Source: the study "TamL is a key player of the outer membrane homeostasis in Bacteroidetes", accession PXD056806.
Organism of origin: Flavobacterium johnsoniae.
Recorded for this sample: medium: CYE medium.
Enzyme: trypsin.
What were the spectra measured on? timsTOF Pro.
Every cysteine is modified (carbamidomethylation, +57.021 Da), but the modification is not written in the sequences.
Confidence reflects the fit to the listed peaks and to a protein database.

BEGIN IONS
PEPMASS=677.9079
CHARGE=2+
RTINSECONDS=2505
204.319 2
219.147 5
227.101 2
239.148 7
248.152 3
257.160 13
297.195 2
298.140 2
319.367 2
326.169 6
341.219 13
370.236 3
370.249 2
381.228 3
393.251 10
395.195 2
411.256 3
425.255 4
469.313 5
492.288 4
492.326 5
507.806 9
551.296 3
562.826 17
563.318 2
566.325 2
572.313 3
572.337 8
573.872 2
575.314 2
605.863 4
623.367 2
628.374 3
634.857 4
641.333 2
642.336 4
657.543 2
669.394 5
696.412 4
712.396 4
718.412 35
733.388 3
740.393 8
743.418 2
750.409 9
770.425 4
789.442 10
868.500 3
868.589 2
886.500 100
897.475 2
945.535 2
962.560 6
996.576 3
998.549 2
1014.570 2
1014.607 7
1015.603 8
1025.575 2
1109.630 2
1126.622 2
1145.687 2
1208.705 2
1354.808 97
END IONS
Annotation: 393.251 is y3; 492.326 is y4; 718.412 is y6; 789.442 is y7; 886.500 is y8; 1014.607 is y9; 507.806 is y9^2; 628.374 is y11^2; 341.219 is b3; 469.313 is b4; 962.560 is b9; 1109.630 is b10; 1208.705 is b11; 868.500 is y8-18; 996.576 is y9-18; 562.826 is y10-18^2; 563.318 is y10-17^2; 945.535 is b9-17; 669.394 is p-17^2; 1354.808 is p; 227.101 is internal PE; 257.160 is internal QK; 298.140 is internal APE; 326.169 is internal PEV; 395.195 is internal PAPE; 641.333 is internal PAPEVF; 1015.603 is y9+i
Sequence: VLQKPAPEVFVK 99%
Mass error: -0.6 ppm | Matched intensity: 75% | Bonds covered: 9 of 11 | Order taken from the database: L2-Q3, P7-E8